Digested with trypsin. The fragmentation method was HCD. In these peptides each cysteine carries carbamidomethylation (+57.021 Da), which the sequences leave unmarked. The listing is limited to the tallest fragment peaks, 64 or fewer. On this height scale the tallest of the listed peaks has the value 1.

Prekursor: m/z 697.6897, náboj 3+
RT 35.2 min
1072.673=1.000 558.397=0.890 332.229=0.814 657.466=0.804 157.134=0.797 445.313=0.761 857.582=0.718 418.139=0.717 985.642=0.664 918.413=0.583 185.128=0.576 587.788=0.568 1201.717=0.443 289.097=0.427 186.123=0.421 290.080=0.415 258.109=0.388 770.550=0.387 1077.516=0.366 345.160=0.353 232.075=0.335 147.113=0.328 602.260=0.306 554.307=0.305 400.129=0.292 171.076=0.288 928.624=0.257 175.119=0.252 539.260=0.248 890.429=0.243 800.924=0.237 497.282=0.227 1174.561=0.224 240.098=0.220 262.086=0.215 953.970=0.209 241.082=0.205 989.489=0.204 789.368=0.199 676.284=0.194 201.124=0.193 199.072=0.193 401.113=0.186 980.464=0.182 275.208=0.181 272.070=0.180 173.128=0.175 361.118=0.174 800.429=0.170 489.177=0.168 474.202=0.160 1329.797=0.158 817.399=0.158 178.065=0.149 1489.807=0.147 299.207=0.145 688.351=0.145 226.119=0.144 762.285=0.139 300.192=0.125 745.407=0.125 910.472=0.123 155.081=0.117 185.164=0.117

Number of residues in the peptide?
19 residues.

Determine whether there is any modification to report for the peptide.
No reportable modification.

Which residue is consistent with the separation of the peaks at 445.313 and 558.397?
A residue mass of 113.084, that of leucine or isoleucine (L/I), matches the observed gap of 113.084.

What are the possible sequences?
IACEQCQESGASLVLLGKK
Certainty: very high, 99%

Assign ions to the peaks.
y1 = 147.113, a2 = 157.134, int SL-CO = 173.128, b2 = 185.128, int GK = 186.123, int SL = 201.124, int AC = 232.075, int EQ-H2O = 240.098, int EQ = 258.109, int CE-CO = 262.086, int CE-H2O = 272.070, y2 = 275.208, int QC = 289.097, int CE = 290.080, int LGK = 299.207, int SLV = 300.192, y3 = 332.229, b3 = 345.160, int ACE = 361.118, int CEQ-H2O = 400.129, int CEQ = 418.139, y4 = 445.313, b4 = 474.202, int ACEQ = 489.177, y5 = 558.397, b5 = 602.260, y6 = 657.466, y14^2 = 745.407, b6 = 762.285, y7 = 770.550, y15-H2O^2 = 800.429, y15-NH3^2 = 800.924, y8 = 857.582, y9 = 928.624, y17^2 = 953.970, y10 = 985.642, y18^2 = 989.489, y11 = 1072.673, y12 = 1201.717, y14 = 1489.807